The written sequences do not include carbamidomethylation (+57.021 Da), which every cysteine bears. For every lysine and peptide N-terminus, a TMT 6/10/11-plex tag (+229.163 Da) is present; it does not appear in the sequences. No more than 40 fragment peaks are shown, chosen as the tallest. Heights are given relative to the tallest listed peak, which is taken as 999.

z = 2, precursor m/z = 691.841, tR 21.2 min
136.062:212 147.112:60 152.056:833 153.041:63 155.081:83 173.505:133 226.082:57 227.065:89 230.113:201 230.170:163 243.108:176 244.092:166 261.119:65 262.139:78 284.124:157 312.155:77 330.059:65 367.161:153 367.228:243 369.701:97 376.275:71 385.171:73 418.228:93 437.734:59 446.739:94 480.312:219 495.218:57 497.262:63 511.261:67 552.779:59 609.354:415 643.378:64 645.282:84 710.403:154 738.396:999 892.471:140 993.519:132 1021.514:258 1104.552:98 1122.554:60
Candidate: HLEEPGETQN - secure, 99%
Mods: only the fixed ones; Formula: C55[13C]4H92N15[15N]O22; Theoretical neutral mass: 1381.6677 Da; Bond coverage: 8 of 9; From protein: Secretogranin-1 (CHGB, P05060); Protein positions: 187-196; Species: Homo sapiens; Observed mass: 1381.667 Da; Specificity: one end was not made by the enzyme
Peak identities:
y2	261.119
y6	645.282
b1	367.228
b2	480.312
b3	609.354
b4	738.396
b5++	418.228
b6	892.471
b6++	446.739
b7	1021.514
b7++	511.261
b8	1122.554
y2-H2O	243.108
y2-NH3	244.092
b6-H2O++	437.734
b8-H2O	1104.552
b8-H2O++	552.779
a4	710.403
a7	993.519
int. PG	155.081
int. TQ	230.113
int. EPG	284.124
int. PGET	385.171
whole tag	230.170

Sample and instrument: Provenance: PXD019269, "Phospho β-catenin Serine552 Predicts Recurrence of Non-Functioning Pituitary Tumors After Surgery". Source species: Homo sapiens. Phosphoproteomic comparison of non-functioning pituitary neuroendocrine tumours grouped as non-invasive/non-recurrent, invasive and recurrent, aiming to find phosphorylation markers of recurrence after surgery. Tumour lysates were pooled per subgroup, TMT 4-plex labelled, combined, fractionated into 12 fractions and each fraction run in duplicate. Sample conditions: material: pituitary tumour tissue; clinical group: non-functioning pituitary tumour; extract: TiO2 phosphopeptide enrichment; tmt channels: non-invasive/non-recurrent (126), invasive (127, 129), recurrent (130); fraction: bRPLC fraction 4. Cleaved with trypsin. Mass spectrometer LTQ Orbitrap, fragmentation HCD.